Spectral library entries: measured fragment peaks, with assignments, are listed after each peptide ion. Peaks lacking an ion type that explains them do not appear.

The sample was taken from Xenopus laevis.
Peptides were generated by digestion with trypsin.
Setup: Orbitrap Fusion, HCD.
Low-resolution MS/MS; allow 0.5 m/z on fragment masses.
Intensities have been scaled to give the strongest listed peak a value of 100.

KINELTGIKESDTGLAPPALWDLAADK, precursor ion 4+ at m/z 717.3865
129.1 21 y1-H2O
147.1 11 y1
159.0 6 immonium W
244.1 11 y2-H2O
262.1 10 y2
333.2 7 y3
339.1 5 b3-NH3
468.1 7 b4-NH3
517.3 10 y5
550.3 9 y10²⁺
598.7 100 y11²⁺
632.3 12 y6
734.8 11 b14-H2O²⁺
818.3 11 y7
869.4 17 b8
870.4 12 b8 isotope
931.4 8 y8
1002.4 11 y9
1003.4 6 y9 isotope
1099.4 25 y10
1100.4 14 y10 isotope
1196.5 15 y11
1197.5 12 y11 isotope
Confidence in the match: confident

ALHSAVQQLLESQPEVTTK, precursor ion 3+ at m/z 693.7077
129.0 72 y1-H2O
147.1 35 y1
185.1 35 b2
354.2 34 b7²⁺
418.3 50 b8²⁺
559.2 24 y5-H2O
579.3 34 b6
674.3 100 y6
707.3 31 b7
785.4 27 y7-NH3
835.3 36 b8
836.4 54 y15²⁺
889.4 36 y8
916.3 27 b17²⁺
948.4 22 b9 or y17²⁺
1018.3 29 y9
1131.7 26 y10
Confidence in the match: confident

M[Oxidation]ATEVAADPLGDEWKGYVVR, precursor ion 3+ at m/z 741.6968
175.1 23 y1
187.1 32 y3²⁺
191.0 40 a2
201.1 25 b2-H2O
219.0 45 b2
292.1 19 a3
302.1 11 b3-H2O
320.1 15 b3
355.1 12 y3-H2O
449.2 18 b4
593.3 20 y5
605.0 15 y10²⁺
661.5 17 y11²⁺
692.6 9 y19³⁺
709.7 100 y12²⁺
803.0 32 y14²⁺
838.5 60 y15²⁺
887.8 19 y16²⁺
907.4 16 y7
952.5 15 y17²⁺
1036.5 16 y8
1037.5 11 y8 isotope
1151.5 14 y9
1152.5 8 y9 isotope
1208.5 40 y10
1209.5 23 y10 isotope
1321.7 9 y11
1418.7 31 y12
1419.7 21 y12 isotope
Confidence in the match: confident

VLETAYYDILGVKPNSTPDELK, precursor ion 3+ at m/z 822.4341
129.1 42 y1-H2O
136.1 39 immonium Y
147.1 24 y1
185.1 100 a2
213.1 77 b2
260.1 23 y2
314.1 16 a3
342.2 16 b3
389.2 16 y3
415.2 19 a4
601.2 18 y5
643.1 31 y12²⁺
684.2 24 y6-H2O
699.2 19 y13²⁺
756.0 19 y14²⁺
813.4 21 y15²⁺
895.1 27 y16²⁺
967.5 20 y17-H2O²⁺
976.6 61 y17²⁺
1000.3 40 y9
1001.4 28 y9 isotope
1062.7 39 y19²⁺
1127.3 49 y20²⁺
1128.2 58 y10
1129.3 20 y10 isotope
1284.7 41 y12
1285.7 15 y12 isotope
1397.7 15 y13
Confidence in the match: confident

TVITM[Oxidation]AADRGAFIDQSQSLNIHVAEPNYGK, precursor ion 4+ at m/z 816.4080
129.1 44 y1-H2O
136.1 40 immonium Y
147.2 16 y1
173.2 100 a2
201.2 57 b2
204.2 16 y2
314.1 11 b3
507.9 19 y9²⁺ or b10-H2O²⁺
578.3 23 y5
621.5 28 y11²⁺
778.2 27 y7
811.8 31 prec-H2O⁴⁺
828.8 37 y15²⁺
877.4 30 y8
950.4 29 y17²⁺ or y26³⁺
984.2 74 y27³⁺
1014.5 25 y9
1103.7 34 b11
1354.6 14 y12
Confidence in the match: confident